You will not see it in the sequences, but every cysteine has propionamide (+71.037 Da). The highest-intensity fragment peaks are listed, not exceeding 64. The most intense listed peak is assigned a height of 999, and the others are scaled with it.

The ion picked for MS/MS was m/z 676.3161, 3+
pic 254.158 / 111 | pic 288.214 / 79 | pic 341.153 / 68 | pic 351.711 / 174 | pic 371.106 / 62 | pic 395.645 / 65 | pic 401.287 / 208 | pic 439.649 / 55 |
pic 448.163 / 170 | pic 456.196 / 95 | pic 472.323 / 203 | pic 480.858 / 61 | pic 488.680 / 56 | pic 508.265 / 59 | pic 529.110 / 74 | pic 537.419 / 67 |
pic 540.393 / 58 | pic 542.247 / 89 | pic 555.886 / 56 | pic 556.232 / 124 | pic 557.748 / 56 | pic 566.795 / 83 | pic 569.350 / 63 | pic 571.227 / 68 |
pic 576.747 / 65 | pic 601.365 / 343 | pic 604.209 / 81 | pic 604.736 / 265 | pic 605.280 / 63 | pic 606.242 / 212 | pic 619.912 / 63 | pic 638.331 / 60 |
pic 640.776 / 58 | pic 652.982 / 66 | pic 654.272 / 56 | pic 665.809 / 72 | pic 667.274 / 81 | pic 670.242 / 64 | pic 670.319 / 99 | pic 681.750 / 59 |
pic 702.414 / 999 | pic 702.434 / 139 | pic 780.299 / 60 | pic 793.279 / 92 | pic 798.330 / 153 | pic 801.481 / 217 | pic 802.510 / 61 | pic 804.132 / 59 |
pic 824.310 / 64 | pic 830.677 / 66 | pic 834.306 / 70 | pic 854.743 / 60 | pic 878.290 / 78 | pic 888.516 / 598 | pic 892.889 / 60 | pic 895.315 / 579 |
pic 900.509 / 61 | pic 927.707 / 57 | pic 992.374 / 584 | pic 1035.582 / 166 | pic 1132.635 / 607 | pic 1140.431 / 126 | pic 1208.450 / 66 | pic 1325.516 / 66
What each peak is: 401.287 (y3); 670.319 (p-H2O^3); 888.516 (y7)
Best candidate: QMEVM[Oxidation]EM[Oxidation]EVMEARLIR
ID confidence: 25%
Runners-up: QM[Oxidation]EVM[Oxidation]EMEVMEARLIR, probability 20%; QM[Oxidation]EVMEM[Oxidation]EVMEARLIR, probability 5%; anything else, probability 50%
Too few site-determining ions to place the modification firmly.
Precursor neutral mass: 2025.926 Da

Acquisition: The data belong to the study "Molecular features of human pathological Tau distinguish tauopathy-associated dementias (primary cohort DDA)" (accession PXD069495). Organism(s): Homo sapiens. Sample conditions: material: cerebral cortex; clinical group: chronic traumatic encephalopathy; extract: sarkosyl-insoluble fraction. Digestion of the proteins employed trypsin. Instrument | timsTOF Pro.